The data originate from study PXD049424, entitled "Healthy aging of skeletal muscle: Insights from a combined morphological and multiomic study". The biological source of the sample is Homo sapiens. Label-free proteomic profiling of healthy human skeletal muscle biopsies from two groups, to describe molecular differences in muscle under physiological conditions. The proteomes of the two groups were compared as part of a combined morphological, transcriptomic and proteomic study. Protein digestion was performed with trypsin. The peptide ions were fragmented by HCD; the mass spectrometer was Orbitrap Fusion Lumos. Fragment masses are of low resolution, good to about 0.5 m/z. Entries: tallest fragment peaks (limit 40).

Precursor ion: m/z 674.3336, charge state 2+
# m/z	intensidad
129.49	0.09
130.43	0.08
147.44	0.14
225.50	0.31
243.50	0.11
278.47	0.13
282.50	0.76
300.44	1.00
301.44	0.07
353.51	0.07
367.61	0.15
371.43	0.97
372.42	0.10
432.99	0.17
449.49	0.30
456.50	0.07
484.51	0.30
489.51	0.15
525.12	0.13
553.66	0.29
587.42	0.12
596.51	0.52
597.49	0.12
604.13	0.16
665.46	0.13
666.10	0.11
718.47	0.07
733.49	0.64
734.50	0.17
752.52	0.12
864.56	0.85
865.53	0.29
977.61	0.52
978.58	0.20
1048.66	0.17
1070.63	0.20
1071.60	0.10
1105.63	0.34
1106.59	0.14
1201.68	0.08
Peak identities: b3 at 300.44 | b4 at 371.43 | y7 at 864.56 | b3-18 at 282.50 | y6 at 733.49 | y5 at 596.51 | y8 at 977.61 | y10 at 1105.63 | b2-18 at 225.50 | b5 at 484.51 | y4 at 449.49 | y10(2+) at 553.66 | y7 isotope at 865.53 | y8 isotope at 978.58 | b10 at 1070.63 | y9 at 1048.66 | y7(2+) at 432.99 | y11(2+) at 604.13 | y6(2+) at 367.61 | y8(2+) at 489.51 | y1 at 147.44 | y10 isotope at 1106.59 | y2 at 278.47 | y9(2+) at 525.12 | parent-18(2+) at 665.46 | b7 at 752.52 | b2 at 243.50 | b4 isotope at 372.42 | b10 isotope at 1071.60 | b11 at 1201.68 | b4-18 at 353.51 | a5 at 456.50
Putative peptide: [Formyl]-LTGAIMHFGNMK
Posterior probability: 90%
Mods: formylation on the N-terminus
Molecular formula: C59H94N16O16S2
Share of listed intensity explained: 92%
Bond coverage: 10 of 11
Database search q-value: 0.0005
Precursor neutral mass: 1346.653 Da